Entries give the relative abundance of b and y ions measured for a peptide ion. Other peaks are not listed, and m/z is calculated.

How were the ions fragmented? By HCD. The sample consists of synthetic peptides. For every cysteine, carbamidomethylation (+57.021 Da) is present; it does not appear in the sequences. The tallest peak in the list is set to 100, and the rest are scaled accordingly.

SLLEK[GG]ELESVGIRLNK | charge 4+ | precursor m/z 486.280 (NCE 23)
201.123 15 b2
314.207 3 b3
350.727 1 y6++
376.896 2 y10+++
400.261 2 y7++
407.719 1 b6++
443.250 2 b4
443.777 8 y8++
464.261 1 b7++
500.623 5 y12+++
508.298 17 y9++
543.637 10 y13+++
564.840 8 y10++
581.332 100 y14+++
619.026 2 y15+++
629.362 4 y11++
700.446 2 y6
750.431 3 y12++
814.430 3 b6

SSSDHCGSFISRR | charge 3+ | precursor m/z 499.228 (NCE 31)
175.071 19 b2
175.119 17 y1
383.222 2 y6++
411.733 15 y7++
491.748 48 y8++
514.189 5 b5
560.277 81 y9++
617.791 63 y10++
661.307 100 y11++
704.823 22 y12++

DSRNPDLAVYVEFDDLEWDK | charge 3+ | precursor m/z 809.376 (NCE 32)
147.113 13 y1
262.140 20 y2
399.691 4 b7++
435.209 37 b8++
448.219 31 y3
473.210 9 b4
484.743 30 b9++
566.275 14 b10++
577.262 20 y4
615.809 3 b11++
685.290 24 b6
690.346 12 y5
798.374 22 b7
805.373 21 y6
869.411 97 b8
920.400 29 y7
968.480 100 b9
1034.481 3 y17++
1067.468 47 y8
1131.543 45 b10
1196.511 53 y9
1230.611 8 b11
1295.579 24 y10
1458.642 9 y11

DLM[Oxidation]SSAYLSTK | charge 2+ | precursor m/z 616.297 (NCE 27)
147.113 5 y1
229.118 21 b2
248.160 7 y2
335.193 24 y3
376.154 24 b3
448.277 14 y4
463.186 4 b4
502.242 39 y9++
558.784 7 y10++
611.340 18 y5
621.255 2 b6
682.377 24 y6
769.409 35 y7
784.318 2 b7
856.441 100 y8
897.402 2 b8
1003.477 47 y9

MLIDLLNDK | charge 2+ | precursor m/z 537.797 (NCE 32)
147.113 3 y1
245.132 61 b2
262.140 7 y2
358.216 3 b3
376.183 28 y3
415.735 2 y7++
473.243 5 b4
489.267 20 y4
586.327 1 b5
602.351 33 y5
717.378 64 y6
830.462 100 y7
943.546 23 y8

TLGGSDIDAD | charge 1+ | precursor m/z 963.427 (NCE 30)
215.139 33 b2
272.160 15 b3
329.182 16 b4
531.241 100 b6
644.325 32 b7
749.295 17 y8
759.352 14 b8

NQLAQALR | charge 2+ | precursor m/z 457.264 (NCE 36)
175.119 40 y1
243.109 41 b2
279.672 1 y5++
288.203 9 y2
356.193 9 b3
359.240 25 y3
487.299 30 y4
558.336 100 y5
671.420 76 y6
799.478 3 y7

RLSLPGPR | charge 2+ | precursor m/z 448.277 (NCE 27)
175.119 36 y1
270.192 7 b2
272.172 4 y2
329.193 4 y3
357.224 4 b3
426.246 36 y4
470.309 100 b4
539.330 7 y5
567.361 3 b5
624.383 78 b6
626.362 38 y6
721.436 19 b7
739.446 83 y7

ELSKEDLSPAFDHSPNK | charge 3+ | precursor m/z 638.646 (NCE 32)
147.113 20 y1
243.134 14 b2
261.156 12 y2
291.653 15 y5++
330.166 4 b3
349.167 6 y6++
358.208 48 y3
408.211 2 b7++
422.701 17 y7++
445.241 37 y4
451.727 1 b8++
458.220 6 y8++
500.253 4 b9++
506.746 100 y9++
550.262 19 y10++
582.299 38 y5
587.304 6 b5
606.804 4 y11++
664.318 5 y12++
697.326 29 y6
702.330 17 b6
728.839 10 y13++
735.349 6 b13++
778.865 2 b14++
792.886 6 y14++
815.415 13 b7
827.391 12 b15++
836.402 14 y15++
844.395 42 y7
902.447 19 b8
915.432 28 y8
1012.485 48 y9
1070.536 4 b10
1099.517 9 y10
1212.601 1 y11
1327.628 1 y12
1332.632 2 b12

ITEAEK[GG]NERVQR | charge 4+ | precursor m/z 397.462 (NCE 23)
215.139 9 b2
279.677 1 y4++
344.198 3 y5++
348.528 2 y7+++
391.543 1 y8+++
401.220 14 y6++
415.219 11 b4
458.236 12 y10+++
491.918 100 y11+++
522.289 9 y7++
586.810 10 y8++
622.329 55 y9++
686.850 6 y10++

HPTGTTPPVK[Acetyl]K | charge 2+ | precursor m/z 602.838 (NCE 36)
147.113 10 y1
235.119 100 b2
317.218 34 y2
346.672 3 b7++
416.287 2 y3
494.236 1 b5
513.340 11 y4
534.308 4 y10++
595.283 12 b6
610.392 74 y5
711.440 6 y6
812.488 2 y7
869.509 12 y8
888.457 6 b9
970.557 12 y9
1058.563 2 b10
1067.609 8 y10

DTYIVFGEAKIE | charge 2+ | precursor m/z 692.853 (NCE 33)
148.060 37 y1
217.082 24 b2
261.145 27 y2
380.145 100 b3
389.239 41 y3
460.277 27 y4
493.229 59 b4
589.319 7 y5
592.298 14 b5
646.341 68 y6
793.409 51 y7
892.477 44 y8
925.430 3 b8
1005.562 10 y9
1168.625 2 y10

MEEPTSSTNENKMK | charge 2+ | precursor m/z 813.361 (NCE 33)
147.113 11 y1
261.090 83 b2
278.153 14 y2
390.133 29 b3
406.248 6 y3
476.232 1 y8++
519.748 8 y9++
520.291 10 y4
570.272 9 y10++
618.798 100 y11++
649.334 6 y5
675.265 2 b6
683.319 13 y12++
747.841 4 y13++
763.377 8 y6
864.424 16 y7
951.456 24 y8
977.388 1 b9
1038.488 34 y9
1139.536 24 y10
1236.589 82 y11
1365.631 11 y12
1494.674 2 y13

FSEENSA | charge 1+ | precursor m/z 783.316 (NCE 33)
177.087 50 y2
235.108 100 b2
291.130 27 y3
364.150 54 b3
493.193 71 b4
607.236 29 b5
694.268 21 b6